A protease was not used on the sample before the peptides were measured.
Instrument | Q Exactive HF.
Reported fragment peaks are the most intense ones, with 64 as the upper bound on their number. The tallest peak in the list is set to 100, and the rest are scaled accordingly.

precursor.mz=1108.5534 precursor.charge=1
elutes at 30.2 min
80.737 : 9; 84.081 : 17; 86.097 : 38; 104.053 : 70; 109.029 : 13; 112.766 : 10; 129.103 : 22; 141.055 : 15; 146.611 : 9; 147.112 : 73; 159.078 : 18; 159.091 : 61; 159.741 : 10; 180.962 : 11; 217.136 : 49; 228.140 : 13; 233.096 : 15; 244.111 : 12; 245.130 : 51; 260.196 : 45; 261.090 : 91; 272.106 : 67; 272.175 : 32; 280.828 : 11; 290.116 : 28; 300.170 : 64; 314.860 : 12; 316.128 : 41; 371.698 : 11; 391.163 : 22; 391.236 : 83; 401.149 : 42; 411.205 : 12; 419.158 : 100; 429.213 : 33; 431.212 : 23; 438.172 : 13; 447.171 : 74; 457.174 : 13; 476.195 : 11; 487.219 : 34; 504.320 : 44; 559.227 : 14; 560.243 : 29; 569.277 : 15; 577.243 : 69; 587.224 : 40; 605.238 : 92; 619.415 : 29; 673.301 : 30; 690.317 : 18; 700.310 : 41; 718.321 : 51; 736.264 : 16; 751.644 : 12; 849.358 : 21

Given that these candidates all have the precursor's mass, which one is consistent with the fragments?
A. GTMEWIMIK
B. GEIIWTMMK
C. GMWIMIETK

A, i.e. GTMEWIMIK. Looking at matched b and y ions, we get 10 for A, 1 for B and 1 for C.

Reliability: 99%
Peak assignments: imm(K-NH3) 84.081; imm(L/I) 86.097; imm(M) 104.053; y1-H2O 129.103; y1 147.112; b2 159.078; imm(W) 159.091; internal-IM-CO 217.136; internal-TM 233.096; internal-IM 245.130; y2 260.196; internal-ME 261.090; internal-WI-CO 272.175; b3 290.116; internal-WI 300.170; internal-EW 316.128; a4 391.163; y3 391.236; b4-H2O 401.149; b4 419.158; internal-EWI 429.213; internal-WIM 431.212; internal-MEW 447.171; y4 504.320; a5 577.243; b5-H2O 587.224; b5 605.238; b6-H2O 700.310; b6 718.321; b7 849.358